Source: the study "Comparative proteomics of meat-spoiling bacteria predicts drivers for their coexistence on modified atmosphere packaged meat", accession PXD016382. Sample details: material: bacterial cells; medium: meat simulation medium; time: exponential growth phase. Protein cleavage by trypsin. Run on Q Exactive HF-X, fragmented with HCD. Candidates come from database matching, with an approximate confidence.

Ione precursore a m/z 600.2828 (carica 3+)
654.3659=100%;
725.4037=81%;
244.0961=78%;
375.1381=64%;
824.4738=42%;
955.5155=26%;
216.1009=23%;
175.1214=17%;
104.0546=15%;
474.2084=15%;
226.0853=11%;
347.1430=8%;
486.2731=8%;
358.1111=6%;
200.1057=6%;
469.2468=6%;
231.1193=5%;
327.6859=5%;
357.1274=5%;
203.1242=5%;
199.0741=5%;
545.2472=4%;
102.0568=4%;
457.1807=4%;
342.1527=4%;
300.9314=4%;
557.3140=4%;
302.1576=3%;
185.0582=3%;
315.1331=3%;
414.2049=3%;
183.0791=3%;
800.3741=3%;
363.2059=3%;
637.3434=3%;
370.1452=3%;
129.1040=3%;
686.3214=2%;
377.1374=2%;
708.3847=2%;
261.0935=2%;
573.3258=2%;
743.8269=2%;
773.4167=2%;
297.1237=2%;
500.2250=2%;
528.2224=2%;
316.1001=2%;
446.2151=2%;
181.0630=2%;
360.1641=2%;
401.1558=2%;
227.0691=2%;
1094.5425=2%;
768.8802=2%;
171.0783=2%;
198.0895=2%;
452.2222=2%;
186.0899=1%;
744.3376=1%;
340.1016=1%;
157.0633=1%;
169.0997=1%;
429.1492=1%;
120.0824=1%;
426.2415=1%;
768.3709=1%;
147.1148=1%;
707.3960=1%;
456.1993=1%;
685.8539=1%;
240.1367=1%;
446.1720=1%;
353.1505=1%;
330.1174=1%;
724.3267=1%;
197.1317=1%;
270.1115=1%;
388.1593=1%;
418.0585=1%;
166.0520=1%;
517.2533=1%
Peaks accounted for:
  147.1148 y1 +K
  724.3267 y6
  686.3214 y11++
  743.8269 y12++ +D
  800.3741 y13++ +L
  200.1057 b2 +AQ
  129.1040 y1-H2O
  768.3709 y13-CH4SO++
  183.0791 b2-NH3
  102.0568 imm. E
  104.0546 imm. M
  120.0824 imm. F
Assignment: AQLDFDEQKAEEM[Oxidation]TK
Match probability: 0.90
Could also be: none
Mods: oxidation on M13
Monoisotopic mass: 1797.8091 Da
Mass error: +9.7 ppm
Matched intensity: 7%
Protein match: Signal recognition particle protein (ffh, A0A2R8A0P3)
Organism: Carnobacterium divergens
Observed mass: 1797.827 Da
Likely interfering peptide: NEMVAPAPVDR (2+), giving y1 175.1214, b2 244.0961, b3 375.1381, b4 474.2084, y4 486.2731, b5 545.2472, y5 557.3140, y6 654.3659, y7 725.4037, y8 824.4738, y9 955.5155